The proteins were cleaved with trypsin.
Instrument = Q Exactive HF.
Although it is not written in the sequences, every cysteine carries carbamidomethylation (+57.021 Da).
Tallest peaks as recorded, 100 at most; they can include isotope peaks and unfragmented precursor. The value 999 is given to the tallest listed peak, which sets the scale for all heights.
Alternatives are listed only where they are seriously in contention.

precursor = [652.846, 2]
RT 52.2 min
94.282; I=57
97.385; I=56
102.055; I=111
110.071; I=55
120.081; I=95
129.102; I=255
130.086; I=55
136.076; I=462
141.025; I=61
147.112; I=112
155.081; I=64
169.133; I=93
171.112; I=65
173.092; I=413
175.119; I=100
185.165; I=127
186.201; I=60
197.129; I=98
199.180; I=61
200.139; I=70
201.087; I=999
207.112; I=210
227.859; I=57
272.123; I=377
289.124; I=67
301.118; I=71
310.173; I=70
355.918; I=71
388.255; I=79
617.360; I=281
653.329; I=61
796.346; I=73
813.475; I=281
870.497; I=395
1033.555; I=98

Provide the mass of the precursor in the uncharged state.
Computed: 1303.677 Da. Method: (m/z − 1.00728) × 2.

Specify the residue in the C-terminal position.
Lysine, K.

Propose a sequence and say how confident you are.
AEAYGPVTQGIAK - near certain

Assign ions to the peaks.
* 201.087 = b2
* 136.076 = Y immonium
* 173.092 = a2
* 870.497 = y9
* 272.123 = b3
* 617.360 = y6
* 813.475 = y8
* 129.102 = y1-H2O
* 147.112 = y1
* 102.055 = E immonium
* 1033.555 = y10
* 197.129 = PV internal
* 169.133 = PV-CO internal
* 388.255 = y4
* 200.139 = y2-H2O
* 171.112 = GI internal
* 155.081 = GP internal
* 130.086 = y1-NH3

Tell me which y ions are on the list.
y1, y4, y6, y8, y9 and y10.